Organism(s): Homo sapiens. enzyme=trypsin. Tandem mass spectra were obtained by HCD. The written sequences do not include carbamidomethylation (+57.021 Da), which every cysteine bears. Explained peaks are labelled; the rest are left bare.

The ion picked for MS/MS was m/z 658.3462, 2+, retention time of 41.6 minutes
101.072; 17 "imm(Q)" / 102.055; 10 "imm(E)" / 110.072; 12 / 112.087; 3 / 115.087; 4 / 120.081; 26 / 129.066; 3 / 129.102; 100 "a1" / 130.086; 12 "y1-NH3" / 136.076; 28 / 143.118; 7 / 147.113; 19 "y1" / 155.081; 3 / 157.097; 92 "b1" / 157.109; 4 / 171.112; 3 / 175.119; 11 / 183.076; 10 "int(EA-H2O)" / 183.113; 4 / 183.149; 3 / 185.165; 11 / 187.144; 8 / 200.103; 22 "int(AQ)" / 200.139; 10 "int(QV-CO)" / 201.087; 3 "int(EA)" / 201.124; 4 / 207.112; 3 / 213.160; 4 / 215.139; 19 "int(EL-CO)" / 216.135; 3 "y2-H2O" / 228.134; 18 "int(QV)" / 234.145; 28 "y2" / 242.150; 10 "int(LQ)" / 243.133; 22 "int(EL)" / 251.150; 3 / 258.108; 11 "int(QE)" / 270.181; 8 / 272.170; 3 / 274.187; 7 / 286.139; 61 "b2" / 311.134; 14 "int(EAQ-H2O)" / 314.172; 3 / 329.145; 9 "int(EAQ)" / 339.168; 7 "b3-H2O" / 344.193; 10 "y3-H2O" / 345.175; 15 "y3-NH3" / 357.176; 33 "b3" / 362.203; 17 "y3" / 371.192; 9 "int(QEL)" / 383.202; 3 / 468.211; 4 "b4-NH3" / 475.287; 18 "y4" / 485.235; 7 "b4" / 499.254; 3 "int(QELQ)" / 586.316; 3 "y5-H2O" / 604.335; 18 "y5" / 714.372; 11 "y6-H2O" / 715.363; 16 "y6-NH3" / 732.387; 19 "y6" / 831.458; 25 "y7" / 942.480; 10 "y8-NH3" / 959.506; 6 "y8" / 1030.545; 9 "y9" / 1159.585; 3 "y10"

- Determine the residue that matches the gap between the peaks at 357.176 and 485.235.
  Difference 128.059, in line with glutamine (Q) (residue mass 128.059).

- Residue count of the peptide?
  Its length is 11 residues.

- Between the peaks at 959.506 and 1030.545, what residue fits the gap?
  The spacing comes out at 71.039. That corresponds to alanine (A), residue mass 71.037.

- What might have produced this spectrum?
  (carb)-LEAQVQELQSK
Probability: 0.99
Close rivals: none

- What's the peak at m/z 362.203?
  Peak m/z 362.203 -> y3: the last 3 residues (QSK), charge 1+.

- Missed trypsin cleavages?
  It has none.

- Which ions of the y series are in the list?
  y1, y2, y3, y4, y5, y6, y7, y8, y9 and y10.

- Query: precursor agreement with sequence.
  The m/z calculates to 658.3462, so the error is -0.1 ppm.